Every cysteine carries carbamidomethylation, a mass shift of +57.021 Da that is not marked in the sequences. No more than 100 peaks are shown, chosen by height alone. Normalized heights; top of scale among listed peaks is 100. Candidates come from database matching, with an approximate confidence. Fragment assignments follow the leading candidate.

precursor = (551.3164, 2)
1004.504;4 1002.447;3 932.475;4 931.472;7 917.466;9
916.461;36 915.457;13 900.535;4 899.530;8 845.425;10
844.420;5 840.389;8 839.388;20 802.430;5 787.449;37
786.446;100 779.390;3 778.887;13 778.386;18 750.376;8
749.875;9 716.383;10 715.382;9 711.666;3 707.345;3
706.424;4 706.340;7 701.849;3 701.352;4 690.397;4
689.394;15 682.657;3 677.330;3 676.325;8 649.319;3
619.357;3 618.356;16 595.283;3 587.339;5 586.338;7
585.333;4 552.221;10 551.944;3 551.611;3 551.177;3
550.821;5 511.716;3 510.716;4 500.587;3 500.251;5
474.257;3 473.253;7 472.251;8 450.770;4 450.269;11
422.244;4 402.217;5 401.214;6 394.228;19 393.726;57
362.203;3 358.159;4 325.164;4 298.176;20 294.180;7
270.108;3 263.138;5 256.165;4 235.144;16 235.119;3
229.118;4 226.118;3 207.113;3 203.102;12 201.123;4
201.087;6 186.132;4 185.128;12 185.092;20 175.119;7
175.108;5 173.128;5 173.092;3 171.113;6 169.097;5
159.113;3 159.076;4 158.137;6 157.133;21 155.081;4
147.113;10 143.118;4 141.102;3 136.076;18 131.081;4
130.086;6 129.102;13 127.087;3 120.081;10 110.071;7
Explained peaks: y_1 +R = 175.119 | y_6 = 618.356 | y_7 +A = 689.394 | y_8 +P = 786.446 | y_8(2+) = 393.726 | y_9 +L = 899.530 | y_9(2+) = 450.269 | b_2 +TT = 203.102 | b_2-18 = 185.092 | b_3-18 = 298.176 | a_2 = 175.108 | PAG internal = 226.118 | y_8(2+) isotope = 394.228 | y_9(2+) isotope = 450.770 | y_6 isotope = 619.357 | y_7 isotope = 690.397 | y_8 isotope = 787.449 | y_9 isotope = 900.535
Ranking:
  TTLPAGTLATR (confidence 0.99)
Modified residues: none
Molecular formula: C47H84N14O16
Calculated mass: 1100.6190 Da
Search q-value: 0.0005
Taxon: Homo sapiens

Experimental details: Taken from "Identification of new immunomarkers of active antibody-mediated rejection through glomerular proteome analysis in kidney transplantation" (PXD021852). Sample: Homo sapiens. Sample conditions: material: laser-microdissected glomeruli from FFPE kidney allograft biopsy. Proteolysis: trypsin. The data come from Orbitrap Fusion Lumos.